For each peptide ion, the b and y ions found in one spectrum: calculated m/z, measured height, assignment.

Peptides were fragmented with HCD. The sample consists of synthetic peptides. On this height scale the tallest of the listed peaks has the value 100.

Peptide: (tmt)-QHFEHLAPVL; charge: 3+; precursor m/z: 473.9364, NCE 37
BEGIN PEAKS
120.081, 2.0 Imm-F;
132.102, 13.0 y1;
231.170, 1.0 y2;
321.682, 1.0 b3²⁺;
328.223, 2.0 y3;
358.229, 4.0 b1;
386.203, 8.0 b4²⁺;
454.732, 100.0 b5²⁺;
495.288, 9.0 b2;
511.274, 26.0 b6²⁺;
546.793, 21.0 b7²⁺;
642.356, 7.0 b3;
771.399, 23.0 b4;
908.458, 4.0 b5
END PEAKS

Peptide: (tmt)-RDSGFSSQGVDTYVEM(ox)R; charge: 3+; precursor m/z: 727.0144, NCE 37
BEGIN PEAKS
175.119, 100.0 y1;
193.639, 9.0 b1²⁺;
251.153, 33.3 b2²⁺;
294.669, 6.4 b3²⁺;
322.154, 14.1 y2;
323.180, 17.9 b4²⁺;
386.271, 21.8 b1;
396.714, 19.2 b5²⁺;
440.230, 28.2 b6²⁺;
483.746, 23.1 b7²⁺;
501.298, 23.1 b2;
547.775, 37.2 b8²⁺;
550.265, 5.1 y4;
576.286, 44.9 b9²⁺;
588.330, 9.0 b3;
625.820, 10.3 b10²⁺;
645.352, 16.7 b4;
683.333, 53.9 b11²⁺;
733.857, 11.5 b12²⁺;
792.420, 20.5 b5;
815.389, 7.7 b13²⁺;
879.452, 14.1 b6;
929.444, 5.1 b15²⁺;
966.484, 23.1 b7;
1094.543, 9.0 b8;
1151.564, 16.7 b9;
1365.660, 10.3 b11
END PEAKS

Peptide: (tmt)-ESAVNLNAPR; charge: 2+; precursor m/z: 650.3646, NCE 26
BEGIN PEAKS
175.119, 18.0 y1;
272.172, 21.0 y2;
343.209, 14.0 y3;
359.213, 78.0 b1;
446.245, 17.0 b2;
457.252, 12.0 y4;
517.282, 18.0 b3;
570.336, 11.0 y5;
616.350, 27.0 b4;
684.379, 19.0 y6;
730.393, 37.0 b5;
783.447, 15.0 y7;
843.477, 32.0 b6;
854.484, 23.0 y8;
941.516, 100.0 y9;
957.520, 38.0 b7;
1028.557, 83.0 b8;
1125.610, 11.0 b9
END PEAKS

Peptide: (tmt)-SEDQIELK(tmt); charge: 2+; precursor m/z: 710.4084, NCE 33
BEGIN PEAKS
317.202, 22.0 b1;
376.276, 55.0 y1;
446.245, 24.0 b2;
489.360, 32.0 y2;
561.272, 100.0 b3;
618.402, 37.0 y3;
689.330, 34.0 b4;
731.486, 19.0 y4;
802.414, 28.0 b5;
859.545, 57.0 y5;
931.457, 47.0 b6;
974.572, 24.0 y6;
1044.541, 31.0 b7;
1103.615, 16.0 y7
END PEAKS

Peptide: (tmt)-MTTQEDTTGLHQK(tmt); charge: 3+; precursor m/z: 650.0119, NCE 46
BEGIN PEAKS
321.200, 21.0 y3²⁺;
361.211, 35.0 b1;
376.276, 81.0 y1;
462.258, 36.0 b2;
504.334, 100.0 y2;
563.306, 35.0 b3;
641.393, 32.0 y3;
691.365, 35.0 b4;
693.365, 2.0 y10²⁺;
754.477, 3.0 y4;
811.499, 7.0 y5;
820.407, 17.0 b5;
912.546, 3.0 y6;
935.434, 38.0 b6;
1036.482, 5.0 b7;
1137.530, 3.0 b8;
1194.551, 8.0 b9
END PEAKS

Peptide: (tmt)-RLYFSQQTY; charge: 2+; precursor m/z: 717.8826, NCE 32
BEGIN PEAKS
182.081, 25.0 y1;
283.129, 27.0 y2;
386.271, 9.0 b1;
405.247, 4.0 b4²⁺;
411.187, 3.0 y3;
448.763, 10.0 b5²⁺;
499.355, 2.0 b2;
512.792, 37.0 b6²⁺;
576.822, 100.0 b7²⁺;
627.346, 57.0 b8²⁺;
662.419, 10.0 b3;
809.487, 13.0 b4;
896.519, 17.0 b5;
1024.578, 48.0 b6;
1152.636, 27.0 b7;
1253.684, 4.0 b8
END PEAKS

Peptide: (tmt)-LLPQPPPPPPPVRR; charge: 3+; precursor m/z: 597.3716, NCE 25
BEGIN PEAKS
175.119, 14.0 y1;
343.254, 4.0 b1;
361.227, 4.0 y6²⁺;
409.753, 8.0 y7²⁺;
456.338, 18.0 b2;
458.280, 20.0 y8²⁺;
506.806, 18.0 y9²⁺;
555.333, 88.0 y10²⁺;
624.394, 6.0 y5;
667.888, 4.0 y12²⁺;
681.450, 100.0 b4;
721.447, 14.0 y6;
724.430, 4.0 y13²⁺;
778.502, 4.0 b5;
808.498, 6.0 b13²⁺;
818.500, 30.0 y7;
915.552, 26.0 y8;
1012.605, 14.0 y9;
1109.658, 4.0 y10
END PEAKS